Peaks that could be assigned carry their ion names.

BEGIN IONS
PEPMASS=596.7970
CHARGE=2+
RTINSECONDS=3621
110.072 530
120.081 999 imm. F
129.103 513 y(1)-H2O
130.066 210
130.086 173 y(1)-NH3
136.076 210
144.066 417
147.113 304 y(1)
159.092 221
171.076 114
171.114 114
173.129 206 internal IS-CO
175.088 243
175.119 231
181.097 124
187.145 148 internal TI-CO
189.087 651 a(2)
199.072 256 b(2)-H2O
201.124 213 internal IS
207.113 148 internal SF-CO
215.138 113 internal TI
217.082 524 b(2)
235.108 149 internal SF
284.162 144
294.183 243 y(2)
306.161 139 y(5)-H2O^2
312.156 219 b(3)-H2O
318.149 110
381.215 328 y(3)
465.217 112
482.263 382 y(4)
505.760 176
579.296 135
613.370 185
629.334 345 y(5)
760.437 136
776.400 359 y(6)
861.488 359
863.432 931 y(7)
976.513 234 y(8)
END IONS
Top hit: DTISFFTSFK
ID confidence: 0.99
Modified residues: none
Calculated monoisotopic mass: 1191.5812 Da
Intensity explained: 67%
Bond coverage: 8 of 9
Observed mass: 1191.579 Da

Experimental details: The digest was prepared with trypsin. Fragmentation was done with HCD.